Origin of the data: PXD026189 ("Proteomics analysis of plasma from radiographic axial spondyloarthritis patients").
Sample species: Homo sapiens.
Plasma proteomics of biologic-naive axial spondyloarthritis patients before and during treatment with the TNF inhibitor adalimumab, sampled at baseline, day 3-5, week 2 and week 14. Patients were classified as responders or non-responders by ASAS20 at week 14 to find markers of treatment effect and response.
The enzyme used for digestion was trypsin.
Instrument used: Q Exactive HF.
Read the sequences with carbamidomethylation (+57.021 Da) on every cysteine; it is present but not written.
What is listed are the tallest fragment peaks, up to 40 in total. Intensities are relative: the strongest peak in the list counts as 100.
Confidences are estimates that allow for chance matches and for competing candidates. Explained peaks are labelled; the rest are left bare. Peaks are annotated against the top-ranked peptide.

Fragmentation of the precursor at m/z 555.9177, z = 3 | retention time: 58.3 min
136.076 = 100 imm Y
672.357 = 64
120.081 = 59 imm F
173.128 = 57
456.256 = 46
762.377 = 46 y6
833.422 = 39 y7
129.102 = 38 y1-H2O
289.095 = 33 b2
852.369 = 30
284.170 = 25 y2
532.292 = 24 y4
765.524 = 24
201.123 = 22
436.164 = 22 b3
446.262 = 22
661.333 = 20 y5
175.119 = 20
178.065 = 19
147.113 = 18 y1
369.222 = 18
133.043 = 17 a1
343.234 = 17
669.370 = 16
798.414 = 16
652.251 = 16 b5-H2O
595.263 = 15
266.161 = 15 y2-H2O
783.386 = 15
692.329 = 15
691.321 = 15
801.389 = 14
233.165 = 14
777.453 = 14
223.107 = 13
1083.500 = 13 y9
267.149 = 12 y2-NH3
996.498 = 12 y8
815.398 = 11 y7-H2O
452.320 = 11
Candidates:
* CQFFSYATQ(+0.98)TFHK (0.99)
PTMs: deamidation on Q9; Bond coverage: 10 of 12; Source protein: Plasma kallikrein (KLKB1, P03952); Position in protein: 147-159; Precursor neutral mass: 1664.731 Da